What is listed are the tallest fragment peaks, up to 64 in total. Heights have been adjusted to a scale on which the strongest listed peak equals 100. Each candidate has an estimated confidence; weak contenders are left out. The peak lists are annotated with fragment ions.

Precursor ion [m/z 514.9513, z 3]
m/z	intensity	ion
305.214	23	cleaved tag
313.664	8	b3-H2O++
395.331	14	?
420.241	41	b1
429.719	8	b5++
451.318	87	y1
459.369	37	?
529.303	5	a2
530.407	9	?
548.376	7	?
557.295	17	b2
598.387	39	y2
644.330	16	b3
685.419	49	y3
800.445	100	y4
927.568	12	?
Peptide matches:
1. [+304.2071]-DHSVDSFK[+304.2071] (high)
PTMs: a TMTpro tag on the N-terminus and a TMTpro tag on K8
Calculated mass: 1541.8335 Da
Precursor error: -0.9 ppm
Backbone bonds with an ion: 7 of 7
Taxon: Homo sapiens
Residues whose order the peaks leave open: none

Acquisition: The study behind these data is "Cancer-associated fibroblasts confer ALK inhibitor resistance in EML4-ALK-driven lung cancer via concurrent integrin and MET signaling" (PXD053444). Sample organism: Homo sapiens. Experimental condition: run type: fraction series; extract: whole proteome (no phospho-enrichment); tmt channels: vehicle (DMSO) or ALK inhibitor (AL1), monoculture or coculture with fibroblasts, 4 replicates each; fraction: 11. Protein digestion was performed with trypsin. Acquisition instrument: Q Exactive.